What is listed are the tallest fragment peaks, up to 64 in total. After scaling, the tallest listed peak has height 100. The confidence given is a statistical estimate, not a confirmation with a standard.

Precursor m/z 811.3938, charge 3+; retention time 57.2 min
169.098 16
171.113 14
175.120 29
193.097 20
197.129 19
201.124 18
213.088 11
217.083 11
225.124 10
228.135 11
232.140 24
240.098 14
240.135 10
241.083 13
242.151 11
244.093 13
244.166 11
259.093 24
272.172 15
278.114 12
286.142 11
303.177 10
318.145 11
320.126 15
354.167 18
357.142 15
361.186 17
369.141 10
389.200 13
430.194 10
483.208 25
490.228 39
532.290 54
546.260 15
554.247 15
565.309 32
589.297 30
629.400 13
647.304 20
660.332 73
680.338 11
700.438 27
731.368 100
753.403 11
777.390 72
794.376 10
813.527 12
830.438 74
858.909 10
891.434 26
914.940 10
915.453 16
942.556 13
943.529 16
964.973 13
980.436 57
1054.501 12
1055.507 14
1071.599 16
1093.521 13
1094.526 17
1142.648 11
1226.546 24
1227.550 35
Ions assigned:
y1: 175.120
a1: 193.097
int LGD: 286.142
y2: 303.177
b2: 318.145
y6^2: 389.200
b4: 546.260
y4: 565.309
b5: 647.304
y5: 680.338
y6: 777.390
b6: 794.376
y7: 891.434
b8: 980.436
y8: 1054.501
y8 M+1: 1055.507
b9: 1093.521
b9 M+1: 1094.526
y10: 1226.546
y10 M+1: 1227.550
Plausible peptides:
1. [+57.0215]-YPVETFADLLGDYNPDYVQR: fair, 70%
Observed mass: 2431.160 Da

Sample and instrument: Sample conditions: material: dried whole insect powder. The protease used was trypsin. Instrument: Q Exactive HF.